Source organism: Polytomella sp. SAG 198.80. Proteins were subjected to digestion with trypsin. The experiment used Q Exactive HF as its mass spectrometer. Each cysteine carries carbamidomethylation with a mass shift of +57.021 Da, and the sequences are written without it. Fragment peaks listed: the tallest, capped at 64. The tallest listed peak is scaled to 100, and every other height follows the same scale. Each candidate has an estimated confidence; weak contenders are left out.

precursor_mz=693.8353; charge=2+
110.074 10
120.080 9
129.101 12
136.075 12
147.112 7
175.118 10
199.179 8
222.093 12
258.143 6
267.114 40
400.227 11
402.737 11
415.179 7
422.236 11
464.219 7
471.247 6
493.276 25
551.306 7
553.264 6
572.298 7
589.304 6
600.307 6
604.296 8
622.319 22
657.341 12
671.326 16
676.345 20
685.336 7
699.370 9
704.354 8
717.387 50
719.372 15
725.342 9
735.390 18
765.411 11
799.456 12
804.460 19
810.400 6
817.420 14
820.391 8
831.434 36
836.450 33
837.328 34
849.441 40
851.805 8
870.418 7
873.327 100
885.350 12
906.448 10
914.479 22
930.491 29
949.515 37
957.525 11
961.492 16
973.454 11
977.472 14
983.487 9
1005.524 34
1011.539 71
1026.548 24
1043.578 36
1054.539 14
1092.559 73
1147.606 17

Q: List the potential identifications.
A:
- MYSGVNLEAFQK (0.99)

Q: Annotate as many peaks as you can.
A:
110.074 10 ?
120.080 9 imm F
129.101 12 y1-H2O
136.075 12 imm Y
147.112 7 y1
175.118 10 ?
199.179 8 ?
222.093 12 ?
258.143 6 y2-NH3
267.114 40 a2
400.227 11 ?
402.737 11 ?
415.179 7 ?
422.236 11 y3
464.219 7 ?
471.247 6 ?
493.276 25 y4
551.306 7 ?
553.264 6 ?
572.298 7 ?
589.304 6 ?
600.307 6 ?
604.296 8 y5-H2O
622.319 22 y5
657.341 12 ?
671.326 16 ?
676.345 20 ?
685.336 7 prec-NH3²⁺
699.370 9 ?
704.354 8 ?
717.387 50 y6-H2O
719.372 15 ?
725.342 9 ?
735.390 18 y6
765.411 11 ?
799.456 12 ?
804.460 19 ?
810.400 6 ?
817.420 14 ?
820.391 8 ?
831.434 36 y7-H2O
836.450 33 ?
837.328 34 ?
849.441 40 y7
851.805 8 ?
870.418 7 ?
873.327 100 ?
885.350 12 ?
906.448 10 ?
914.479 22 ?
930.491 29 y8-H2O
949.515 37 ?
957.525 11 ?
961.492 16 ?
973.454 11 ?
977.472 14 ?
983.487 9 ?
1005.524 34 y9
1011.539 71 ?
1026.548 24 ?
1043.578 36 ?
1054.539 14 ?
1092.559 73 y10
1147.606 17 ?

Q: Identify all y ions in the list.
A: y1, y3, y4, y5, y6, y7, y9 and y10.

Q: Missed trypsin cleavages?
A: No, none.

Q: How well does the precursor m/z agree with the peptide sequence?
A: -6.4 ppm, based on a calculated m/z of 693.8397.